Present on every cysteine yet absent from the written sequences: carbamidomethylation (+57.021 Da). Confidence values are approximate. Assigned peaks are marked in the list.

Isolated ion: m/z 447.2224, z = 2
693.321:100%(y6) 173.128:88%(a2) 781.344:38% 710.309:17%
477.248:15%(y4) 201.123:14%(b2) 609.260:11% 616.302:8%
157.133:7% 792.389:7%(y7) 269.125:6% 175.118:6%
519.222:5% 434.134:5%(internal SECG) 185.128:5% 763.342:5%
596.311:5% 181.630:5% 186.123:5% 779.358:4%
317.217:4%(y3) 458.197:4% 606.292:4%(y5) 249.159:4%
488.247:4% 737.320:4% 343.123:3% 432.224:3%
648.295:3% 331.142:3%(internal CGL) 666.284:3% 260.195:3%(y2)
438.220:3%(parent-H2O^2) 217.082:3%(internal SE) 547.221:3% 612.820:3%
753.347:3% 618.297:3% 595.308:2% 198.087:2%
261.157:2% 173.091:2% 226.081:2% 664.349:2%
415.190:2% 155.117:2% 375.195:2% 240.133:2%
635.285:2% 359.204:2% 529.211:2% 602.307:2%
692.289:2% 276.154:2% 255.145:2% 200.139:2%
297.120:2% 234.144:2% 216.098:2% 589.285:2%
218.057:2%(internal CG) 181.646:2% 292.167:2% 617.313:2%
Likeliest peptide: TVSECGLK [almost certain]
Modified residues: only the fixed ones
Formula: C36H64N10O14S
Monoisotopic mass: 892.4324 Da
Precursor mass error: -2.4 ppm
Protein: UV excision repair protein RAD23 (RAD23, P32628)
Protein's organism: Saccharomyces cerevisiae
Neutral mass: 892.430 Da

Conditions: Species of origin: Saccharomyces cerevisiae. Sample details: strain: BY4741; material: isolated vacuoles; genotype: vps35 deletion; time: stationary phase. Proteins were cut into peptides with trypsin. Recorded with HCD fragmentation (instrument: Orbitrap Eclipse).